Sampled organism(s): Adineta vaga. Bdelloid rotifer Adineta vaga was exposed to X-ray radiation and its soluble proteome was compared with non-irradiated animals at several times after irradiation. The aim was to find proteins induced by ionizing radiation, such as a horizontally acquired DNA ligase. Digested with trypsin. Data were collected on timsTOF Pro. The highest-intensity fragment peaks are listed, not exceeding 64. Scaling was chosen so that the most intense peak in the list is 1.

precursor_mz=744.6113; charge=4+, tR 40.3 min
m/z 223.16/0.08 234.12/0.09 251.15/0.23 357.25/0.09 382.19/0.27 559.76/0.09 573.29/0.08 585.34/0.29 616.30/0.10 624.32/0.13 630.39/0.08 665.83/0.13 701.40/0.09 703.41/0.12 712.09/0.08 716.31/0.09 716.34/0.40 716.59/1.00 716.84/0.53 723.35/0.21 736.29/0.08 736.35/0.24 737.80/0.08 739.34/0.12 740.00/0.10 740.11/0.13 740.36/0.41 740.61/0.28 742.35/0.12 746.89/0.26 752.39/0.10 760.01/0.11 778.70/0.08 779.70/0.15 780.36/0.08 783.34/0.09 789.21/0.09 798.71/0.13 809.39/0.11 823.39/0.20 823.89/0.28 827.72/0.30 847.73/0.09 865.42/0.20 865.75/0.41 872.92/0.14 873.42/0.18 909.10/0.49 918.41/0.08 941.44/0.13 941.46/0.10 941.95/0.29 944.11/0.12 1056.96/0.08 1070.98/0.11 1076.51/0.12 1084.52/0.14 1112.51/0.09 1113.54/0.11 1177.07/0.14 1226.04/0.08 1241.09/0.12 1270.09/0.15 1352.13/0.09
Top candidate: LHMLEQGPSTHVSC(+57.02)NREEGLDFYKK
Conf.: 90%
Mods: carbamidomethylation on C14
Chemical formula: C128H199N37O41S2
Theoretical neutral mass: 2974.4066 Da
Precursor mass error: +3.2 ppm
Explained intensity: 63%
Bonds covered: 12 of 24
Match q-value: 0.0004
Order taken from the database: P8-T10, S13-L20, F22-K25
Identified fragments:
223.16 → a2+
234.12 → y5+++
251.15 → b2+
382.19 → b3+
585.34 → y4+
616.30 → b11++
624.32 → b5+
665.83 → b12++
716.34 → y24++++
716.59 → y24++++ isotope
716.84 → y24++++ 2nd isotope
740.11 → p-H2O++++
740.36 → p-NH3++++
740.61 → p-NH3++++ isotope
752.39 → b6+
780.36 → b14-H2O++
809.39 → b7+
823.39 → y13++
823.89 → y13++ isotope
827.72 → y21+++
865.42 → y22+++
865.75 → y22+++ isotope
872.92 → y14++
873.42 → y14++ isotope
909.10 → y23+++
941.44 → y15++
1076.51 → b10-H2O+
1112.51 → y19++
1241.09 → y21++